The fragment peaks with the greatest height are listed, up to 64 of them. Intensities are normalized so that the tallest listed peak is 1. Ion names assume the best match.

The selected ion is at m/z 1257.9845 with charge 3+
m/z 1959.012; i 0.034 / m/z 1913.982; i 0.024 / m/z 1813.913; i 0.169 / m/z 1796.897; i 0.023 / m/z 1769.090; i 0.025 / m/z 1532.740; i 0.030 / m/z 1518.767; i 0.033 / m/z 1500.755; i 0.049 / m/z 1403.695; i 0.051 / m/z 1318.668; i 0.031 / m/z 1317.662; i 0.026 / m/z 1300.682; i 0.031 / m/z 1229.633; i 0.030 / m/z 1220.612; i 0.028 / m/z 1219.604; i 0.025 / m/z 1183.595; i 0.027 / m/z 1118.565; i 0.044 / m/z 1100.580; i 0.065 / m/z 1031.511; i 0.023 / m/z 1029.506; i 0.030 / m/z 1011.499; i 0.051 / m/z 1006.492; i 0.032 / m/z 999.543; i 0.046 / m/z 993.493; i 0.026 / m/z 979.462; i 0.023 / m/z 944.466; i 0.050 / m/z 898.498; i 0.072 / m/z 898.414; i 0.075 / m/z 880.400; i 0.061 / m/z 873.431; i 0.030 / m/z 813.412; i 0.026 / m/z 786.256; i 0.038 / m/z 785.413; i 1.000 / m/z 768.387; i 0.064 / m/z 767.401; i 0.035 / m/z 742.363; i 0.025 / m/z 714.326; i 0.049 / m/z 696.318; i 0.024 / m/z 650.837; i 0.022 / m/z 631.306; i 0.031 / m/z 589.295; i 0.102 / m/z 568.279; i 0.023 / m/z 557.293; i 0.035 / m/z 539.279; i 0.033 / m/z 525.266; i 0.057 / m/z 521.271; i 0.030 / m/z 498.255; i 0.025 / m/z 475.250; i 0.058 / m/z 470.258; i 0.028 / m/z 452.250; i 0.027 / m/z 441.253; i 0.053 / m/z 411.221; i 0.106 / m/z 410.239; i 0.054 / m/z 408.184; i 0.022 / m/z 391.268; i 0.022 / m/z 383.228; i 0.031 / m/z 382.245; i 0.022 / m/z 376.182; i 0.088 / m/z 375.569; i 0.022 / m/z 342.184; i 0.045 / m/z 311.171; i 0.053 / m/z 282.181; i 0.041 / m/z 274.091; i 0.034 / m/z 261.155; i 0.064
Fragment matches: y2 = 261.155, internal APL = 282.181, internal PVN = 311.171, internal PLM = 342.184, y3 = 376.182, internal PVNV = 410.239, internal EAPL = 411.221, internal PLMV = 441.253, b5-H2O = 470.258, y4 = 475.250, internal PALES = 498.255, internal PVNVD = 525.266, b6-H2O = 557.293, y5 = 589.295, y7-H2O = 767.401, y7-NH3 = 768.387, y7 = 785.413, y8 = 898.498, y9 = 999.543, b11 = 1118.565, y11 = 1229.633, b13-H2O = 1300.682, y13 = 1403.695, b15-H2O = 1500.755, b15 = 1518.767, y14 = 1532.740, y17-NH3 = 1796.897, y17 = 1813.913, b19 = 1959.012
ID: VTSSLSPEGFLTVEAPLMVPALESSETTIPVNVDNK
ID confidence: 0.90
Modifications: none
Calculated monoisotopic mass: 3770.9176 Da
Precursor mass error: +3.7 ppm
Explained intensity: 69%
Bonds covered: 13 of 35
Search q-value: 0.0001
Protein match: Heat shock protein beta-1 (HSPB1, A0A671TS34)
Position in protein: 170-205
Organism: Sparus aurata
Neutral mass: 3770.932 Da
Order taken from the database: V1-L11, T12-A15, P16-V19, P20-L22, E26-T27, P30-V31, N35-K36

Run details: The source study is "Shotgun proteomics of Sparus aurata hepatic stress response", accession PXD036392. Source species: Sparus aurata. Conditions of this sample: material: liver; trial: overcrowding; time: 54 days. Peptides were generated by digestion with trypsin. Analysis was carried out on Q Exactive.